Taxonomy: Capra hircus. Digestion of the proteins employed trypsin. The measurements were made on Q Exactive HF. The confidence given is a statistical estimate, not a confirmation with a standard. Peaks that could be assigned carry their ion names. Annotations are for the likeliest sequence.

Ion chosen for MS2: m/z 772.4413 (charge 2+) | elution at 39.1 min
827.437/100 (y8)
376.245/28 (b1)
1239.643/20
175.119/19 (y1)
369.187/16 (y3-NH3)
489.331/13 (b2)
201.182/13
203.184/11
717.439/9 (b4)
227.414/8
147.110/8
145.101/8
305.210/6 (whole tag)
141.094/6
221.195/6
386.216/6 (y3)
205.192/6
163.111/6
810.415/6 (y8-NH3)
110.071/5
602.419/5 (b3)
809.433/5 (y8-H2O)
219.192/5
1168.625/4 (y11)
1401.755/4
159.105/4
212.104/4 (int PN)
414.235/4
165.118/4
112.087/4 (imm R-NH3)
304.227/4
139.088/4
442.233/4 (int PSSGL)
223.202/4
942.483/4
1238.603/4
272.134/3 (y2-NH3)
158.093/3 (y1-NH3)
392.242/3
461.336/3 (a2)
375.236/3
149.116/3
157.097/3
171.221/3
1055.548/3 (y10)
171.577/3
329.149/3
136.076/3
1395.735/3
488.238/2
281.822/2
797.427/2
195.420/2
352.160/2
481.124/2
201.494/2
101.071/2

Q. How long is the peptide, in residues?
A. 12 residues.

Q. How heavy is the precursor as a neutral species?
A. 1542.868 Da [(m/z − 1.00728) × 2].

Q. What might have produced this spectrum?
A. (+304.21)-ALIDPSSGLPNR
Confidence: 99%

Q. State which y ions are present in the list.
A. y1, y3, y8, y10 and y11.

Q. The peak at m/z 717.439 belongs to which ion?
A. That peak, m/z 717.439, is b4: the first 4 residues (ALID), charge 1+.

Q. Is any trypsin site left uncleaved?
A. None present.